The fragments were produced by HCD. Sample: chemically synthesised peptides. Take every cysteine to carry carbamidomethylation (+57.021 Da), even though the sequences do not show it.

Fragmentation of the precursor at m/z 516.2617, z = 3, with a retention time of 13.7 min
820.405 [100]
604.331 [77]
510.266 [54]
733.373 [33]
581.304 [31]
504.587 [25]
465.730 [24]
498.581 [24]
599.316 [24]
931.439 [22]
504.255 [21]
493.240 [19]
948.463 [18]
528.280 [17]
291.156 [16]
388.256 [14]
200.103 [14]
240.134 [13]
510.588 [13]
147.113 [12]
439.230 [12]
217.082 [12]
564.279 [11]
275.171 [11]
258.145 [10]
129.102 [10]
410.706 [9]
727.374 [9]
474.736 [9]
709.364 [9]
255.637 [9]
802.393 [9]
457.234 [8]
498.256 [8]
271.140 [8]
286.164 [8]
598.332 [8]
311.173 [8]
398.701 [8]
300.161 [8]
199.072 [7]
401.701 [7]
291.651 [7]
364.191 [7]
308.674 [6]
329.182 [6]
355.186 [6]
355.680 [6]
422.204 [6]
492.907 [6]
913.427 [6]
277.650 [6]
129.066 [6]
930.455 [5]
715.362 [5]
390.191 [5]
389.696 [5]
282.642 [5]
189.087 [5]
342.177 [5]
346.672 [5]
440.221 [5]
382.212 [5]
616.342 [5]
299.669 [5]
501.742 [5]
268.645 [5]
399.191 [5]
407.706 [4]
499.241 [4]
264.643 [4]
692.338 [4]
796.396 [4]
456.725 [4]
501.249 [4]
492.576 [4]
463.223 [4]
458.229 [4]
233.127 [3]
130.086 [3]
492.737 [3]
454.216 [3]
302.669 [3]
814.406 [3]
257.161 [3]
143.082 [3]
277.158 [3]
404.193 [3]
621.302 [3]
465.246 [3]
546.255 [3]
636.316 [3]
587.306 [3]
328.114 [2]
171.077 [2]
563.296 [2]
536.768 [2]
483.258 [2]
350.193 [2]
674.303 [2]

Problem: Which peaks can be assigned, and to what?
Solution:
m/z 147.11: y1
m/z 275.17: y2
m/z 388.26: y3
m/z 604.33: y5
m/z 302.67: y5²⁺
m/z 733.37: y6
m/z 820.41: y7
m/z 410.71: y7²⁺
m/z 948.46: y8
m/z 474.74: y8²⁺
m/z 709.36: y13²⁺
m/z 258.15: b2
m/z 329.18: b3
m/z 528.28: b5
m/z 264.64: b5²⁺
m/z 599.32: b6
m/z 300.16: b6²⁺
m/z 727.37: b7
m/z 364.19: b7²⁺
m/z 814.41: b8
m/z 407.71: b8²⁺
m/z 129.10: y1-H2O
m/z 130.09: y1-NH3
m/z 257.16: y2-H2O
m/z 587.31: y5-NH3
m/z 715.36: y6-H2O
m/z 802.39: y7-H2O
m/z 401.70: y7-H2O²⁺
m/z 930.46: y8-H2O
m/z 931.44: y8-NH3
m/z 465.73: y8-H2O²⁺
m/z 501.25: y9-H2O²⁺
m/z 501.74: y9-NH3²⁺
m/z 536.77: y10-H2O²⁺
m/z 636.32: y12-H2O²⁺
m/z 240.13: b2-H2O
m/z 311.17: b3-H2O
m/z 439.23: b4-H2O
m/z 255.64: b5-H2O²⁺
m/z 581.30: b6-H2O
m/z 291.16: b6-H2O²⁺
m/z 291.65: b6-NH3²⁺
m/z 355.19: b7-H2O²⁺
m/z 355.68: b7-NH3²⁺
m/z 796.40: b8-H2O
m/z 398.70: b8-H2O²⁺
m/z 399.19: b8-NH3²⁺
m/z 463.22: b9-H2O²⁺
m/z 510.59: parent-NH3³⁺
m/z 143.08: int(AA)
m/z 189.09: int(SE-CO)
m/z 199.07: int(SE-H2O)
m/z 200.10: int(AQ)
m/z 217.08: int(SE)
m/z 271.14: int(AQA)
m/z 342.18: int(AQAA)

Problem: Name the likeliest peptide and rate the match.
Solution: EKAQAAQSESELQK
Reliability: 99%

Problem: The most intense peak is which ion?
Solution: For m/z 820.405, the assignment is y7: the last 7 residues (SESELQK), charge 1+.